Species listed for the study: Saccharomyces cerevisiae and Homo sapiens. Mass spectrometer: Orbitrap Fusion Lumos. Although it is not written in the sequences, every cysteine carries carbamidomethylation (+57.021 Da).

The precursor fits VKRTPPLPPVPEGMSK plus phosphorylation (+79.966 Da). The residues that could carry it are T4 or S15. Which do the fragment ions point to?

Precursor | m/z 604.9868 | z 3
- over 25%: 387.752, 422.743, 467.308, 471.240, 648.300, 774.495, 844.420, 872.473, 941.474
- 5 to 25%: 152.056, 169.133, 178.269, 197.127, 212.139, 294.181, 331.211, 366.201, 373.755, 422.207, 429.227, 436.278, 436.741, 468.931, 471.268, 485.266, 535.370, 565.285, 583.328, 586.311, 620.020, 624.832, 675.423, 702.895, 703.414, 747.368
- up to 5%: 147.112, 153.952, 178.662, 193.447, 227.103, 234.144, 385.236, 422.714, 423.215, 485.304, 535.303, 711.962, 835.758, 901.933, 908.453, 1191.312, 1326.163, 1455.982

Agreement with y9^2 at 471.240, y6 at 648.300 and y9 at 941.474 is found for T4 but not for S15. The site turns out to be T4: VKRT[Phospho]PPLPPVPEGMSK.

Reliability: 99%
Fragment ions: 147.112 -> y1 | 169.133 -> int. PV-CO | 197.127 -> int. PV | 227.103 -> int. PE | 234.144 -> y2 | 294.181 -> int. PPV | 331.211 -> b6-H3PO4^2 | 387.752 -> b7-H3PO4^2 | 422.207 -> y4 | 422.714 -> y8^2 | 423.215 -> y8^2+i | 436.278 -> b8-H3PO4^2 | 436.741 -> b7^2 | 467.308 -> b4-H3PO4 | 471.240 -> y9^2 | 485.266 -> b8^2 | 565.285 -> b4 | 583.328 -> b10^2 | 624.832 -> y12^2 | 648.300 -> y6 | 747.368 -> y7 | 774.495 -> b7-H3PO4 | 844.420 -> y8 | 872.473 -> b7 | 941.474 -> y9